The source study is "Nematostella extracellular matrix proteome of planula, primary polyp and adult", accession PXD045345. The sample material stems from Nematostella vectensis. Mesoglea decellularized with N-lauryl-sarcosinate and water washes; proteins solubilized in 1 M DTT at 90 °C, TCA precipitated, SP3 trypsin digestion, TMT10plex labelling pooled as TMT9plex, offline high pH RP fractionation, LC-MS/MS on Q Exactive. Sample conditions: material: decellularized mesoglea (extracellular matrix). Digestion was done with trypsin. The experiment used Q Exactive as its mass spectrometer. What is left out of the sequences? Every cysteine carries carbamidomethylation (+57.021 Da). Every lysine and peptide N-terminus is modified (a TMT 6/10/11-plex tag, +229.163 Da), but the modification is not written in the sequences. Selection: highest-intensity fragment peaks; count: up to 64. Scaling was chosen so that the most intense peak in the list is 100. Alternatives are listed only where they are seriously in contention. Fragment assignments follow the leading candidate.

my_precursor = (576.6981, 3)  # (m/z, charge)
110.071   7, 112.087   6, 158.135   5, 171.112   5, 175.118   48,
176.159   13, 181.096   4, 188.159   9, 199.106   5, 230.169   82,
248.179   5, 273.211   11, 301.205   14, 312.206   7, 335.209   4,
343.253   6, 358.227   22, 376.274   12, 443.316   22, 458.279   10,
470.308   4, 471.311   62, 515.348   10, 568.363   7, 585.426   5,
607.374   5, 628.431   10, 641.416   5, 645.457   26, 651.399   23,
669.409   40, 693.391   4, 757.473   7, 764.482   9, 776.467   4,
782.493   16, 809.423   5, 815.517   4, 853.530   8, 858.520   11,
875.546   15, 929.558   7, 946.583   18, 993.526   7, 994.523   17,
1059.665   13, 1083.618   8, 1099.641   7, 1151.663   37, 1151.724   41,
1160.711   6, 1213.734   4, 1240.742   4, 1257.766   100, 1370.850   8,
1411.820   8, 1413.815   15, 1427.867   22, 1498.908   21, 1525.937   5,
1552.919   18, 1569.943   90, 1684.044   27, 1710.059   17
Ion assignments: {"Imm-R-NH3": 112.09, "internal GL": 171.11, "y1": 175.12, "internal PT-H2O": 181.10, "internal PT": 199.11, "cleaved tag": 230.17, "a1": 273.21, "b1": 301.21, "b2": 358.23, "a3": 443.32, "b3": 471.31, "y2-NH3": 515.35, "b4": 568.36, "y3-NH3": 628.43, "a5": 641.42, "y3": 645.46, "b5-H2O": 651.40, "b5": 669.41, "y4-NH3": 757.47, "b6-H2O": 764.48, "b6": 782.49, "b7": 853.53, "y5-NH3": 858.52, "y5": 875.55, "y6-NH3": 929.56, "y6": 946.58, "y7": 1059.67, "b9": 1083.62, "y8": 1160.71, "y9-NH3": 1240.74, "y9": 1257.77, "y10": 1370.85, "y11": 1427.87}
First choice: AGLPTLATELKR
Conf.: near certain
Could also be: none
Calculated mass: 1727.0711 Da
Precursor mass error: +0.8 ppm
Source protein: VWFA domain-containing protein (NEMVEDRAFT_v1g207953, A7S7E3)